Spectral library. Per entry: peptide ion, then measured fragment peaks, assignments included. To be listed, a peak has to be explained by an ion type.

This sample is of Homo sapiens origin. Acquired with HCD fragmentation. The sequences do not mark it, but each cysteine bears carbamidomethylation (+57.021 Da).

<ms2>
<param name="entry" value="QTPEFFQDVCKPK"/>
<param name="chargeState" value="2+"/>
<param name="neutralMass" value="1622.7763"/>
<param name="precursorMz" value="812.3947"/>
<mz>101.072 120.081 129.103 147.113 199.108 202.119 212.103 213.087 226.156 227.103 230.114 244.166 289.134 310.141 372.262 374.172 439.182 532.293 584.796 586.248 631.363 697.843 746.387 748.367 764.323 803.391 803.889 874.446 1021.516 1168.583 1297.631 1394.679</mz>
<h>72 390 355 144 154 190 250 107 82 374 243 463 151 66 101 222 136 109 88 66 137 999 169 71 92 261 372 197 284 241 70 429</h>
<ann>"a1" "imm(F)" "y1-H2O" "y1" "int. TP" "a2" "b2-H2O" "b2-NH3" "y2-H2O" "int. PE" "b2" "y2" "int. CK" "b3-NH3" "y3" "int. PEF" "b4-NH3" "y4" "y9++" "b5-NH3" "y5" "y11++" "y6" "y12++" "int. PEFFQD" "p-H2O++" "p-NH3++" "y7" "y8" "y9" "y10" "y11"</ann>
</ms2>
Conf.: high

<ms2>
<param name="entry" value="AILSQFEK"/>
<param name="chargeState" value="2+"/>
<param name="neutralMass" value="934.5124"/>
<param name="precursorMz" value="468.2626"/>
<mz>129.102 130.086 147.113 157.134 173.128 185.129 201.124 216.098 258.145 276.156 277.118 298.213 311.171 329.182 363.166 376.202 423.224 476.252 492.209 533.269 534.257 551.282 638.314 733.388 751.398</mz>
<h>19 19 34 999 16 340 24 25 26 28 16 24 13 21 16 14 74 18 19 16 34 45 381 40 859</h>
<ann>"y1-H2O" "y1-NH3" "y1" "a2" "int. LS-CO" "b2" "int. LS" "int. SQ" "y2-H2O" "y2" "int. FE" "b3" "int. LSQ-H2O" "int. LSQ" "int. SQF" "y6++" "y3" "int. LSQF" "int. SQFE" "y4-H2O" "y4-NH3" "y4" "y5" "y6-H2O" "y6"</ann>
</ms2>
Conf.: high

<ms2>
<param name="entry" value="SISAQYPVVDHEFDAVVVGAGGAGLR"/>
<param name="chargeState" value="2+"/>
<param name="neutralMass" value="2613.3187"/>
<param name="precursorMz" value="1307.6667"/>
<mz>101.071 159.077 173.129 175.119 197.128 201.124 270.145 287.135 288.155 341.182 345.225 359.193 411.224 450.199 469.241 487.252 530.305 601.342 622.321 632.304 650.315 658.364 677.325 757.432 777.905 856.500 955.569 974.010 983.014 1026.606 1056.039 1064.545 1120.065 1141.632 1164.096 1197.593 1207.610 1288.702 1298.660 1326.633 1417.744 1473.708 1554.805 1588.730 1659.779 1669.834 1758.837 1768.899 1857.910 1867.969 1956.977 1965.024 2128.097 2129.097</mz>
<h>75 111 123 128 58 153 86 296 139 218 62 98 101 105 175 239 186 95 95 220 288 612 72 384 62 421 160 75 999 669 56 394 99 187 86 104 174 341 163 118 283 75 457 140 55 388 105 201 67 58 93 610 72 103</h>
<ann>"imm(Q)" "int. SA" "a2" "y1" "int. PV" "b2" "b3-H2O" "int. SAQ" "b3" "b4-H2O" "y3" "b4" "int. PVVD" "int. SAQY" "b5-H2O" "b5" "y6" "y7" "a6" "b6-H2O" "b6" "y8" "int. PVVDHE" "y9" "y16++" "y10" "y11" "y20-H2O++" "y20++" "y12" "y21-NH3++" "y21++" "y22-NH3++" "y13" "y23++" "b11" "y24++" "y14" "p-H2O++" "b12" "y15" "b13" "y16" "b14" "b15" "y17" "b16" "y18" "b17" "y19" "b18" "y20" "y21" "y21 M+1"</ann>
</ms2>
Conf.: high

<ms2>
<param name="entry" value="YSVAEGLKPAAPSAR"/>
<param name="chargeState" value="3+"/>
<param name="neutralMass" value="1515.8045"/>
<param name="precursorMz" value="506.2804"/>
<mz>136.077 141.103 143.119 159.114 169.099 171.114 175.121 187.073 187.110 201.089 215.626 223.110 233.094 240.136 251.105 258.111 332.164 335.191 357.180 371.194 399.239 413.218 430.245 484.294 501.281 539.811 548.815 572.318 584.333 633.868 668.869 669.374 677.385 797.470 967.573</mz>
<h>538 28 67 33 50 79 50 52 30 35 37 245 68 48 104 124 74 57 32 52 68 29 134 77 67 42 77 69 303 246 22 999 278 130 64</h>
<ann>"imm(Y)" "int. PA-CO" "int. VA-CO" "int. SV-CO" "int. PA" "int. VA" "y1" "int. EG" "int. SV" "int. AE" "y4++" "a2" "b2-H2O" "int. PAA" "b2" "int. AEG" "b3-H2O" "y7++" "int. VAEG" "int. AEGL" "y8++" "y4-NH3" "y4" "y10++" "y5" "y11-H2O++" "y11++" "y6" "y12++" "y13++" "y14-NH3++" "y7" "y14++" "y8" "y10"</ann>
</ms2>
Conf.: high